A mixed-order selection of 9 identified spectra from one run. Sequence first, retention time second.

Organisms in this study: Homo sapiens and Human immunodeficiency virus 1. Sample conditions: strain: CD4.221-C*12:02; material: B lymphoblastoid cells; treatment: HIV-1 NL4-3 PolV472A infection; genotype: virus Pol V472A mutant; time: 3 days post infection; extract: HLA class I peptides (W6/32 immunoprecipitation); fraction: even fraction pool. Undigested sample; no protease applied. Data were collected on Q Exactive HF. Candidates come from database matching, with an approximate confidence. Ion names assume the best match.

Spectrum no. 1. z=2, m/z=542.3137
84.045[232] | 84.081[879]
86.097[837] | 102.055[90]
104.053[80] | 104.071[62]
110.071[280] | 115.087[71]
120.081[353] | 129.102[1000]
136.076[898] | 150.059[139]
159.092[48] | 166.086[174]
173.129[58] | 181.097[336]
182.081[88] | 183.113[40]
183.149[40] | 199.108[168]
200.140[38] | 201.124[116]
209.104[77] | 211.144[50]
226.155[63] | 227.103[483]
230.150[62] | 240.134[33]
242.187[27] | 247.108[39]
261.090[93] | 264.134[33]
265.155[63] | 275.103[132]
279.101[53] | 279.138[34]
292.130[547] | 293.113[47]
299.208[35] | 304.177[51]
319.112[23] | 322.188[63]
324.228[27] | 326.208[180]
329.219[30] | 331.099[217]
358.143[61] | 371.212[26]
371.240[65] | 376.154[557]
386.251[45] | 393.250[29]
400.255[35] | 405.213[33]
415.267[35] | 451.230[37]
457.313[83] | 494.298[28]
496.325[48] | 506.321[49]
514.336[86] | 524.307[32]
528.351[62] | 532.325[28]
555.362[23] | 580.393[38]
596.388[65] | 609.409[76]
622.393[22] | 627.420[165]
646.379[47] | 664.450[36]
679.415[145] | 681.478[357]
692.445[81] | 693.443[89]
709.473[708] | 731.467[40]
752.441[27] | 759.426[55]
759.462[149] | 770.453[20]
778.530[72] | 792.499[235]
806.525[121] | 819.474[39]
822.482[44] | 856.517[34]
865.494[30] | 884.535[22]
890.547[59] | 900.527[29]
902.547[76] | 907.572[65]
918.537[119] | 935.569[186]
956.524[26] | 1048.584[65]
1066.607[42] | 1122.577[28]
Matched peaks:
136.08: imm. Y
84.08: imm. K-NH3
86.10: imm. L/I
292.13: b2
120.08: imm. F
792.50: y7
84.05: imm. Q-NH3
166.09: y1
679.42: y6
275.10: b2-NH3
918.54: b8
457.31: int. KTKV
902.55: y8-H2O
265.16: y2
890.55: a8
819.47: b7
299.21: int. IGK
415.27: int. GKTK
400.26: int. IGKT
264.13: a2
405.21: b3
329.22: int. TKV
900.53: b8-H2O
393.25: y3
494.30: y4
622.39: y5
Suggested sequence: YQIGKTKVF - 99%
Another precursor seems to contribute: KTRPLIPEM (2+, m/z 542.81): y1 150.06, b2 230.15, y2 279.10, y3 376.15, b3 386.25, b5 596.39, b6 709.47, b7 806.53, b8 935.57, y8 956.52
Eluted at 46.2 min

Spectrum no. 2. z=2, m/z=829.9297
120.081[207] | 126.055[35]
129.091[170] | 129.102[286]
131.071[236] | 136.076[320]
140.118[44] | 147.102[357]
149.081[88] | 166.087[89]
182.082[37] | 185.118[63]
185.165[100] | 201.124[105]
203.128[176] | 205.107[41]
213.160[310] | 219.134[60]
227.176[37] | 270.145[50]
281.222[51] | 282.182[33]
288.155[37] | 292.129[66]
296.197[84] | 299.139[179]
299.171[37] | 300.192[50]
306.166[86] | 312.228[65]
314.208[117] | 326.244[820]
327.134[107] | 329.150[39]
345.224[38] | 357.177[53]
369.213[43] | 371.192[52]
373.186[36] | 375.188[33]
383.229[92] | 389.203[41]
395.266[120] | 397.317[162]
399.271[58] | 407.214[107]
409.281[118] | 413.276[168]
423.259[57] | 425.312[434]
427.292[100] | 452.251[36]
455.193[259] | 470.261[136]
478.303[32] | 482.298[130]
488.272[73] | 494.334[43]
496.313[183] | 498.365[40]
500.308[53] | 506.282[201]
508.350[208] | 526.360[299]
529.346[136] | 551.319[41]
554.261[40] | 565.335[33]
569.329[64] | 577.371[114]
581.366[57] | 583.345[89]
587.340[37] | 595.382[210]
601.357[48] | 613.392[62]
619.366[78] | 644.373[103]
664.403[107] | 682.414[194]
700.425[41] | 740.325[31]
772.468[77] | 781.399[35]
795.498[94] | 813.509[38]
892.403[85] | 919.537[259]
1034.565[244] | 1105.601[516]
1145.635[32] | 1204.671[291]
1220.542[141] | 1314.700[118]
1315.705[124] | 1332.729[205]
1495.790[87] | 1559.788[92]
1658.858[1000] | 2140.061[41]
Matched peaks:
1658.86: prec
1105.60: y10
136.08: imm. Y
1204.67: y11
919.54: y8
455.19: b3
1034.57: y9
120.08: imm. F
1332.73: y12
299.14: a2
529.35: y5
1315.71: y12-NH3
327.13: b2
644.37: y6
1495.79: y13
772.47: y7
371.19: int. DALA
554.26: b4
345.22: y3
299.17: int. QVA
740.33: b6
Suggested sequence: YYQVADFKDALARV - 99%
Eluted at 67.5 min

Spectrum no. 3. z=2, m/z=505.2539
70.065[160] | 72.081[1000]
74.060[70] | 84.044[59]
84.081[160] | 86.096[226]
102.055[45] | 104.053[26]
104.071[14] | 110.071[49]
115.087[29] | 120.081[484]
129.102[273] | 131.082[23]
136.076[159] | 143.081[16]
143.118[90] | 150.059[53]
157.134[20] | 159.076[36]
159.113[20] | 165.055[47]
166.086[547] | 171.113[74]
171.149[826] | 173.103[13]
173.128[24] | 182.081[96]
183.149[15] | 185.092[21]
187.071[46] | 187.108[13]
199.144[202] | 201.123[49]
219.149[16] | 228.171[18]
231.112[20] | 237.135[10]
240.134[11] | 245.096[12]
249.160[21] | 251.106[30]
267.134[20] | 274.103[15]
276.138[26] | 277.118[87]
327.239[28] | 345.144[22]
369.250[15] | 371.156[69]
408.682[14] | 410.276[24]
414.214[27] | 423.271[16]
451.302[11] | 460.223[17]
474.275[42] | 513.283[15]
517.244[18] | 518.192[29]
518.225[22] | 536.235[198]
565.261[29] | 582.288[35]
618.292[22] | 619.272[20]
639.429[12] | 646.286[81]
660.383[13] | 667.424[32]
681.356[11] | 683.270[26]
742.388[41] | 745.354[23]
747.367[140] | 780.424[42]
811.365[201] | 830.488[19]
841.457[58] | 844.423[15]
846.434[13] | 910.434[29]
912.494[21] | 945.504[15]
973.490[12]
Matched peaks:
72.08: imm. V
171.15: a2
166.09: y1
120.08: imm. F
199.14: b2
811.37: y7
536.24: y5
70.07: imm. P
84.08: imm. K-NH3
747.37: y7-CH4SO
277.12: y2-H2O
371.16: int. PSGE
84.04: imm. E-H2O
187.07: int. GE
102.06: imm. E
474.28: b4
780.42: b8-CH4SO
159.08: int. GE-CO
910.43: y8
327.24: b3
104.05: imm. M
683.27: y6
276.14: int. KM[+15.9949]
410.28: b4-CH4SO
518.23: y5-H2O
185.09: int. PS
619.27: y6-CH4SO
228.17: int. VK
460.22: int. KM[+15.9949]PS
274.10: int. SGE
844.42: b8
846.43: y8-CH4SO
245.10: int. M[+15.9949]P
Suggested sequence: VVKM[+15.9949]PSGEF - 99%
Eluted at 51.4 min

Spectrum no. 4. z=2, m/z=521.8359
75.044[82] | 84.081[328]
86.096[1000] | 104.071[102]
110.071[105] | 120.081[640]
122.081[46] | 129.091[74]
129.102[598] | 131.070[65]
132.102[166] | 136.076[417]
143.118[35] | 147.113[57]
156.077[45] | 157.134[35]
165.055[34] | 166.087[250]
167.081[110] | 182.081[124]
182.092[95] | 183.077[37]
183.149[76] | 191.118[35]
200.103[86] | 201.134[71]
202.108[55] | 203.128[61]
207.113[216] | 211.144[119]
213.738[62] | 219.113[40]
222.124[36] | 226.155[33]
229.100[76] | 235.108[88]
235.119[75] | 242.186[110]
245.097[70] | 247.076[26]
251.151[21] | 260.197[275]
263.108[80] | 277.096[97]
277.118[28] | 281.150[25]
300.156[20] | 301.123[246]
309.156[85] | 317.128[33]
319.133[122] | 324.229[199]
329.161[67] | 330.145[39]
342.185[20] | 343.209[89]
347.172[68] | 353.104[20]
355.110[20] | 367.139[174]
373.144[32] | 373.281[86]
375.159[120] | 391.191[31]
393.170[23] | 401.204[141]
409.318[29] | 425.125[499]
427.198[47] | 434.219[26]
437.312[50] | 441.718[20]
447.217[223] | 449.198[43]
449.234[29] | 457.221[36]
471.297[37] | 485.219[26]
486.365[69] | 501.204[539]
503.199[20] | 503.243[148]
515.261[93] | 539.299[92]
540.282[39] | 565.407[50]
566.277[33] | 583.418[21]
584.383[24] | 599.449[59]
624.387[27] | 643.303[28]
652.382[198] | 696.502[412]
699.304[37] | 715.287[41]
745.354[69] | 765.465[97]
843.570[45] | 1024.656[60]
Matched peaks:
86.10: imm. L/I
120.08: imm. F
696.50: y6
84.08: imm. K-NH3
260.20: y2
324.23: int. PLI
652.38: b6-H2O
132.10: y1
242.19: y2-H2O
765.47: b7-H2O
182.09: b2-H2O
539.30: b5-H2O
373.28: y3
200.10: b2
486.37: y4
347.17: b3
329.16: b3-H2O
599.45: y5
565.41: int. PLIIK
437.31: int. PLII
427.20: b4-NH3
843.57: y7
330.15: b3-NH3
540.28: b5-NH3
183.08: b2-NH3
471.30: int. FPLI
Suggested sequence: QAFPLIIKL - 99%
Eluted at 76.5 min

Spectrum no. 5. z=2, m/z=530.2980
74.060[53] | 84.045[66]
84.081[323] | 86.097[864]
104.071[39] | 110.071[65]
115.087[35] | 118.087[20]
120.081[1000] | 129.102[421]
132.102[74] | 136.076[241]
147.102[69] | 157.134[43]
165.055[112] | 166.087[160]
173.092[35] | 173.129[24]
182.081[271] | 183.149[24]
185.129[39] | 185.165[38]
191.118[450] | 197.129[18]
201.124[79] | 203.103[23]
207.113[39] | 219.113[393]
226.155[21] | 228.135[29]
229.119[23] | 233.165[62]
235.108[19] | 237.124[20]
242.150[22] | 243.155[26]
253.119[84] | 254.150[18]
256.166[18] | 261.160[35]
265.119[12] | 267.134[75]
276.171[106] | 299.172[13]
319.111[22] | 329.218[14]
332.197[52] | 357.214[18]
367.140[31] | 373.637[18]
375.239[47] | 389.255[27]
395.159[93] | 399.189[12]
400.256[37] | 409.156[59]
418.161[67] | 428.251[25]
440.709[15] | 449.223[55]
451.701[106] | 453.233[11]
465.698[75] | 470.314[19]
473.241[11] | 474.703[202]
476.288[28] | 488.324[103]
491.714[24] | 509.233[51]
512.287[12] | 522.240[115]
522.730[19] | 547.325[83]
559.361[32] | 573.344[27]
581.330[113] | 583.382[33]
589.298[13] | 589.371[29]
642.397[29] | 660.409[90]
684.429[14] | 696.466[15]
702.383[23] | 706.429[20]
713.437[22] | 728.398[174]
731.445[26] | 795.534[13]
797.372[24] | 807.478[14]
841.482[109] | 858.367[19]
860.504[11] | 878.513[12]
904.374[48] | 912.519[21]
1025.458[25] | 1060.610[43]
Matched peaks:
120.08: imm. F
86.10: imm. L/I
191.12: a2
219.11: b2
84.08: imm. K-NH3
182.08: y1
136.08: imm. Y
728.40: y6
581.33: y5
841.48: y7
276.17: int. FK
488.32: int. IFKV
253.12: y2
201.12: int. VT
233.17: int. IF-CO
74.06: imm. T
332.20: b3
375.24: int. FKV
157.13: int. AI-CO
185.13: int. AI
400.26: int. KVTA
261.16: int. IF
173.09: int. TA
476.29: int. FKVT
389.26: int. IFK
173.13: int. VT-CO
912.52: y8
706.43: b6
235.11: y2-H2O
329.22: int. KVT
807.48: b7
878.51: b8
453.23: y4
860.50: b8-H2O
Suggested sequence: FAIFKVTAY - 99%
Eluted at 68.2 min

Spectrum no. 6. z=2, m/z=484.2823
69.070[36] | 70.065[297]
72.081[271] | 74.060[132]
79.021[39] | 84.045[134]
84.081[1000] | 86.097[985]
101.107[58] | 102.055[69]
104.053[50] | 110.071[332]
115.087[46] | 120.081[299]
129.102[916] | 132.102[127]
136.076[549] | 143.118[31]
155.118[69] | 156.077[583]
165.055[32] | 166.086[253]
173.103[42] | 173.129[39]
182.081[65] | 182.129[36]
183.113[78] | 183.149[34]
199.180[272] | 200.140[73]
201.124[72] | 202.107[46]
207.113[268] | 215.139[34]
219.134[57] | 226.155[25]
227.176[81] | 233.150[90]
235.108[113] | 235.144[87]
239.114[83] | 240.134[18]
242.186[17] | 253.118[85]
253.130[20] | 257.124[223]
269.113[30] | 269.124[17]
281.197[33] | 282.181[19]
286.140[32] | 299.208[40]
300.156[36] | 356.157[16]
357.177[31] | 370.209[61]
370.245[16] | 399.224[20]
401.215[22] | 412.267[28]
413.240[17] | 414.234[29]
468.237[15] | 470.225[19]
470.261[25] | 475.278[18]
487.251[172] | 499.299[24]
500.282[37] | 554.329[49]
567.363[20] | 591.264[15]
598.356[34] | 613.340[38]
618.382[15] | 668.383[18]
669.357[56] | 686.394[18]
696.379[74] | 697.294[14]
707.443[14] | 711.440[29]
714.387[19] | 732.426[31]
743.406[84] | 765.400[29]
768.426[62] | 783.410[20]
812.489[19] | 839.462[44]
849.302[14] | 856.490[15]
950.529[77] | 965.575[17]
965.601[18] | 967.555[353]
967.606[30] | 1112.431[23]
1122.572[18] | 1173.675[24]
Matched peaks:
84.08: imm. K-NH3
86.10: imm. L/I
156.08: y1
967.56: prec
110.07: imm. H
72.08: imm. V
257.12: y2
74.06: imm. T
239.11: y2-H2O
183.11: b2-NH3
200.14: b2
768.43: y7
370.21: y3
101.11: a1
669.36: y6
554.33: y5
839.46: y8
299.21: b3
182.13: b2-H2O
300.16: int. DAL
598.36: b6
281.20: b3-H2O
286.14: int. AVD
357.18: int. AVDA
414.23: b4
711.44: b7
399.22: int. VDAL
812.49: b8
282.18: b3-NH3
475.28: prec-H2O^2
413.24: int. DALL
Suggested sequence: KAVDALLTH - 99%
Eluted at 40.4 min

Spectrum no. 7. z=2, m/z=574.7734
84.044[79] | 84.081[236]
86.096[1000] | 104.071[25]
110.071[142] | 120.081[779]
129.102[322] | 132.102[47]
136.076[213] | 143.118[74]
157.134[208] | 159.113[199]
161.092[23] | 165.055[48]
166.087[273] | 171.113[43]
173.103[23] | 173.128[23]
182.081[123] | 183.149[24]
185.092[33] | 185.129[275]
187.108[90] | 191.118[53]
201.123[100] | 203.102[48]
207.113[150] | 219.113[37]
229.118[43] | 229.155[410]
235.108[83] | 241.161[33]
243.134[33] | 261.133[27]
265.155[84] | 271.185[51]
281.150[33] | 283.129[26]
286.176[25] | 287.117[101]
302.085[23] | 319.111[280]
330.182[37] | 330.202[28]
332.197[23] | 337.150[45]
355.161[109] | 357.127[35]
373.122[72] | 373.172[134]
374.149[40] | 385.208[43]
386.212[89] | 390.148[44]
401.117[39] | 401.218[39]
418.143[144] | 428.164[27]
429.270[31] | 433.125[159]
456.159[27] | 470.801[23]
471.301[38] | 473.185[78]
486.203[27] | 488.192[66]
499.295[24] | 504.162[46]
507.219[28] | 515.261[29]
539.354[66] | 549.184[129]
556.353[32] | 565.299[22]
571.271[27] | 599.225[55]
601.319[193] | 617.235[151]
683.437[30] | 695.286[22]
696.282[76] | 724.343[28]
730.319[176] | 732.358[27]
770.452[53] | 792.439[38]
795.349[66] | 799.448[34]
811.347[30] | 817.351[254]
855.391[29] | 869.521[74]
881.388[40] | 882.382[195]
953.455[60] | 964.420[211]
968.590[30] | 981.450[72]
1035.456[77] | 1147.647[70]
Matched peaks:
86.10: imm. L/I
120.08: imm. F
185.13: b2
817.35: y7
964.42: y8
157.13: a2
730.32: y6
617.24: y5
110.07: imm. H
287.12: y2
84.04: imm. E-H2O
1035.46: y9
488.19: y4
599.23: y5-H2O
374.15: y3
401.22: b4-H2O
332.20: b3
Suggested sequence: IAFSIENSHM - 99%
Eluted at 58.9 min

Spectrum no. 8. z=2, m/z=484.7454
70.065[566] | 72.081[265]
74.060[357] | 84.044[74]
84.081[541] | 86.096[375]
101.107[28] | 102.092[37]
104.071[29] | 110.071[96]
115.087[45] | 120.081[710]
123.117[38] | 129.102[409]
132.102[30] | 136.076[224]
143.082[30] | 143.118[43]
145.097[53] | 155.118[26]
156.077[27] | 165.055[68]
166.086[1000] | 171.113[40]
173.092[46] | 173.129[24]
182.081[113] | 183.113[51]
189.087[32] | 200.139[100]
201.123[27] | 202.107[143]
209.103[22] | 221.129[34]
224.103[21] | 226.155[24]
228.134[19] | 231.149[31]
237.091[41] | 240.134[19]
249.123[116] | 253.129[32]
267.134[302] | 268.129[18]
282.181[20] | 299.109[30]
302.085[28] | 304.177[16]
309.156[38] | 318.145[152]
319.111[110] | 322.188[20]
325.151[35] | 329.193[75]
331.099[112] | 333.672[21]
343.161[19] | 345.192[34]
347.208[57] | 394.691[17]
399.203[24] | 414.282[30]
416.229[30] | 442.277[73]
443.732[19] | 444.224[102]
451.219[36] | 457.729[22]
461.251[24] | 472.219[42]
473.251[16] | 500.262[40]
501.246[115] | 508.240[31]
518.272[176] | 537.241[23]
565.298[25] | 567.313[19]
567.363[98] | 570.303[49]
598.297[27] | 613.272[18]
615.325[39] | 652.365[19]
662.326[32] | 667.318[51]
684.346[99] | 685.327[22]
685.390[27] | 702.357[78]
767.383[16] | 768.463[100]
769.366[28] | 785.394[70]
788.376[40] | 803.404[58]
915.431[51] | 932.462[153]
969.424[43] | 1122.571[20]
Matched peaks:
166.09: y1
120.08: imm. F
70.07: imm. P
84.08: imm. K-NH3
74.06: imm. T
267.13: y2
518.27: b5
249.12: y2-H2O
501.25: b5-NH3
444.22: b4-NH3
200.14: b2
684.35: b7-H2O
702.36: b7
329.19: b3-H2O
785.39: b8-H2O
803.40: b8
347.21: b3
183.11: b2-NH3
500.26: b5-H2O
615.33: b6
451.22: y4
189.09: int. ST
508.24: y5
101.11: a1
598.30: b6-NH3
461.25: b4
685.33: b7-NH3
343.16: int. GPST
Suggested sequence: KAFNGPSTF - 99%
Eluted at 45.7 min

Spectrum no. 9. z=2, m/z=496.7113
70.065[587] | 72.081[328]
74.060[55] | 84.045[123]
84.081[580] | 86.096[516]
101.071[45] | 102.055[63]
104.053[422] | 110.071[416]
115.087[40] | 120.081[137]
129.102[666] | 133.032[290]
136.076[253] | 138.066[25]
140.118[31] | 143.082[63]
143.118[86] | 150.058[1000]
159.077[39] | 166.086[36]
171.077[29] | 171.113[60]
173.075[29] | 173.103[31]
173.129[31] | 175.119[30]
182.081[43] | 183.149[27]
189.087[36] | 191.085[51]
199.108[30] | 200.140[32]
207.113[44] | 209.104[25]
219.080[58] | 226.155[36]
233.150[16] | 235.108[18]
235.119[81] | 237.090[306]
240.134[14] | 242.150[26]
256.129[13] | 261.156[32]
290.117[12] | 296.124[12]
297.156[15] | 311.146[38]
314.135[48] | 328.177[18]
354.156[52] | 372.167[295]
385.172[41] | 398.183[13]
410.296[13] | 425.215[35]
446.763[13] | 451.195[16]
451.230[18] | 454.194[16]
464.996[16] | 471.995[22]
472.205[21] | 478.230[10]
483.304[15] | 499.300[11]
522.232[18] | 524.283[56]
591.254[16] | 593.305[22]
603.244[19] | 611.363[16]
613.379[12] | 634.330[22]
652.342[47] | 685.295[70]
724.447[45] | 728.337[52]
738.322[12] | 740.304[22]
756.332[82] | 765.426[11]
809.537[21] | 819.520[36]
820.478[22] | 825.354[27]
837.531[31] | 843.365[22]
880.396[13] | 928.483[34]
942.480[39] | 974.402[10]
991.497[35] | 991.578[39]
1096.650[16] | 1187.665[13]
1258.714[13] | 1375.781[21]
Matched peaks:
150.06: y1
70.07: imm. P
104.05: imm. M
110.07: imm. H
237.09: y2
372.17: b3
136.08: imm. Y
756.33: b7
235.12: int. HP
685.30: b6
171.11: int. PT-CO
219.08: y2-H2O
74.06: imm. T
728.34: a7
354.16: b3-H2O
314.14: int. PTD
207.11: a2
385.17: int. PTDA
159.08: int. AS
199.11: int. PT
825.35: b8-H2O
209.10: int. AH
843.37: b8
740.30: y7-H2O
472.21: int. PTDAS
603.24: y6-H2O
235.11: b2
451.20: int. HPTD
290.12: y3-H2O
296.12: int. PTD-H2O
738.32: b7-H2O
Suggested sequence: YAHPTDASM - 99%
Eluted at 35.7 min